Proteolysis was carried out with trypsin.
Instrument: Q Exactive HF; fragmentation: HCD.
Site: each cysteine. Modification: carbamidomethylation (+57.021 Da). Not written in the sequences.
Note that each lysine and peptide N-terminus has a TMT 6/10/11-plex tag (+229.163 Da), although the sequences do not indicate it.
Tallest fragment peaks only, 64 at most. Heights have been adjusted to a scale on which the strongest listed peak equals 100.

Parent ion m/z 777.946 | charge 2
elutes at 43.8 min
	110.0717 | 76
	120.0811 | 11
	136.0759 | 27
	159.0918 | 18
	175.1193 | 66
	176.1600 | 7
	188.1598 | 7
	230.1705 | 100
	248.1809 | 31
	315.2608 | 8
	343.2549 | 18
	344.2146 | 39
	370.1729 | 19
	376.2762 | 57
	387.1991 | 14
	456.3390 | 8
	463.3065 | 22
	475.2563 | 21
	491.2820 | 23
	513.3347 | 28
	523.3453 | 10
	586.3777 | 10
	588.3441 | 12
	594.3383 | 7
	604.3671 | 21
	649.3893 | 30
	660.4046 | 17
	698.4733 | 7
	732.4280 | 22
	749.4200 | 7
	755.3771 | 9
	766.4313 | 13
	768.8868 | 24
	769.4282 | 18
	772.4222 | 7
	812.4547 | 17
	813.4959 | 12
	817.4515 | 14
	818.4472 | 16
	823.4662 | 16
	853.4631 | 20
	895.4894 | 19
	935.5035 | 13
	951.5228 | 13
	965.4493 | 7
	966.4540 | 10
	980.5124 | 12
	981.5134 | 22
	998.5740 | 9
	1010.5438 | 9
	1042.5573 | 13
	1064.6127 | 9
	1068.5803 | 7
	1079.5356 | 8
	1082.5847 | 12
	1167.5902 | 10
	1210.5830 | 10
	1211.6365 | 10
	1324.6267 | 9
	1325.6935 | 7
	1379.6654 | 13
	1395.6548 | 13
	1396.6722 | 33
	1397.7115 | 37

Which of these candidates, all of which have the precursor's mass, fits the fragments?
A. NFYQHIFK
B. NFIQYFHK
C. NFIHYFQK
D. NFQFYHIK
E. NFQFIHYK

B, sequence NFIQYFHK. For the b and y ions, the match counts are 5 for A, 12 for B, 6 for C, 4 for D and 4 for E.

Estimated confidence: very high
Identified fragments: {"immonium H": 110.0717, "immonium F": 120.0811, "immonium Y": 136.0759, "intact tag": 230.1705, "b1": 344.2146, "y1": 376.2762, "b2": 491.2820, "y2": 513.3347, "b3": 604.3671, "y3": 660.4046, "b4": 732.4280, "precursor-NH3^2+": 769.4282, "y4": 823.4662, "b5": 895.4894, "y5": 951.5228, "b6": 1042.5573, "y6": 1064.6127}